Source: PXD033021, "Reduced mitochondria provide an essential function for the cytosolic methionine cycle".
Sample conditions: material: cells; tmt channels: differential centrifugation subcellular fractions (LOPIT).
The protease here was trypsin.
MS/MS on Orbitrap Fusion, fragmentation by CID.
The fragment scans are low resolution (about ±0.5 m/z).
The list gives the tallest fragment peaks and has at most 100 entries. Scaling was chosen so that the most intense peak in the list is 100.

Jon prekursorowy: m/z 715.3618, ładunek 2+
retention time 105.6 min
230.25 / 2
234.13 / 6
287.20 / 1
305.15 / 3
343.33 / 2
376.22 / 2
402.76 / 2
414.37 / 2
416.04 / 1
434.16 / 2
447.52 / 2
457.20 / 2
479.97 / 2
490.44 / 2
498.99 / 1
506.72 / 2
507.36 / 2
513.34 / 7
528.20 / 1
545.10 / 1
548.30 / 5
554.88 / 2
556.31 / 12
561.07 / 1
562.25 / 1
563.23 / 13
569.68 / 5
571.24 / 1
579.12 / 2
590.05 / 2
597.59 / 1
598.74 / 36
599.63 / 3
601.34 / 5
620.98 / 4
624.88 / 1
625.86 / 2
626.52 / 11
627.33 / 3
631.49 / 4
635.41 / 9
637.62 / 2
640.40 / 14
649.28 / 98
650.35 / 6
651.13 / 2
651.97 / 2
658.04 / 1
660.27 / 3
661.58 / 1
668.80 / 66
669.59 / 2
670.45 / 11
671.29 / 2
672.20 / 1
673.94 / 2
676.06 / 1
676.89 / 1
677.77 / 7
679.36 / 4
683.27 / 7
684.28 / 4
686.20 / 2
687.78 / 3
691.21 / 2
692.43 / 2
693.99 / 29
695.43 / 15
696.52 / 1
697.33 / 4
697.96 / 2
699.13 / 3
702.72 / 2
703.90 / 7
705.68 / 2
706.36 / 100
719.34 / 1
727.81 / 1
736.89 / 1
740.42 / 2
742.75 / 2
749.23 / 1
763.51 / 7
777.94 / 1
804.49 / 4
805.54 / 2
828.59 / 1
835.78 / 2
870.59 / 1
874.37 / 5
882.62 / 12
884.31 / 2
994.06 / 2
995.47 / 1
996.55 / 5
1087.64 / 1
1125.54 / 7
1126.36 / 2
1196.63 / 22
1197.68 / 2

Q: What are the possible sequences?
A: [TMT6plex]-INVYYNEATGG (0.99)

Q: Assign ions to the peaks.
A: y3+ 234.13, y4+ 305.15, b1+ 343.33, y5+ 434.16, b2+ 457.20, y6+ 548.30, b3+ 556.31, precursor-H2O++ 706.36, y8+ 874.37, b5+ 882.62, b6+ 996.55, b7+ 1125.54, b7+ iso1 1126.36, b8+ 1196.63, b8+ iso1 1197.68

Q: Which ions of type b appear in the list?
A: b1, b2, b3, b5, b6, b7 and b8.

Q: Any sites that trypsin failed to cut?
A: Count: 0.

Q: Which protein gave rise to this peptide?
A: Tubulin beta chain (PAPYR_744, A0ABQ8UUD6), residues 47 to 57 (shared; other genes: 1).

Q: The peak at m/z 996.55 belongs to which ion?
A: The peak at m/z 996.55 is the ion b6+, which here means the first 6 residues (INVYYN), charge 1+.